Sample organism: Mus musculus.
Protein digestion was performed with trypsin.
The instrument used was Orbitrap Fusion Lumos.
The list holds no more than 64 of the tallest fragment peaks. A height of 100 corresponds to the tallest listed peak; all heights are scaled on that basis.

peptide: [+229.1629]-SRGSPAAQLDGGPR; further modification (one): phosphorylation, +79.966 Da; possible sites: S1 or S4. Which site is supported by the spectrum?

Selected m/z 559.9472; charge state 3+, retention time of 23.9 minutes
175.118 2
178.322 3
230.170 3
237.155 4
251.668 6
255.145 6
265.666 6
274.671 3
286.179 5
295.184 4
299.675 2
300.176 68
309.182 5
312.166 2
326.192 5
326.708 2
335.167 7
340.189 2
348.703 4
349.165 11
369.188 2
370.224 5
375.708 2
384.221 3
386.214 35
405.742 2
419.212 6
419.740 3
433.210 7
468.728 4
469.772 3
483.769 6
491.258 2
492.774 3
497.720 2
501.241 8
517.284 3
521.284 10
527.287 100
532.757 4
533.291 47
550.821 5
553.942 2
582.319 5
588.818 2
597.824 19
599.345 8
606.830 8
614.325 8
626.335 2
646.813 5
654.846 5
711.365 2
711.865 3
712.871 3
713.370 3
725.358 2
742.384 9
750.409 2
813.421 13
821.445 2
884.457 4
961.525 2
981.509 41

b2++ at 237.155 and b3++ at 265.666 can be matched with the modification on S4, but not with it on S1. So it is S4: [+229.1629]-SRGS[+79.9663]PAAQLDGGPR.

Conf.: firm, 98%
Assigned peaks: 175.118 [y1]; 230.170 [whole tag]; 237.155 [b2++]; 255.145 [y2-NH3]; 265.666 [b3++]; 300.176 [b4-H3PO4++]; 312.166 [y3-NH3]; 348.703 [b5-H3PO4++]; 349.165 [b4++]; 369.188 [y4-NH3]; 384.221 [b6-H3PO4++]; 386.214 [y4]; 419.740 [b7-H3PO4++]; 433.210 [b6++]; 468.728 [b7++]; 483.769 [b8-H3PO4++]; 491.258 [y10++]; 501.241 [y5]; 527.287 [precursor-H3PO4+++]; 532.757 [b8++]; 553.942 [precursor-H2O+++]; 597.824 [b10-H3PO4++]; 599.345 [b4-H3PO4]; 614.325 [y6]; 626.335 [b11-H3PO4++]; 646.813 [b10++]; 654.846 [b12-H3PO4++]; 725.358 [y7-NH3]; 742.384 [y7]; 813.421 [y8]; 884.457 [y9]; 981.509 [y10]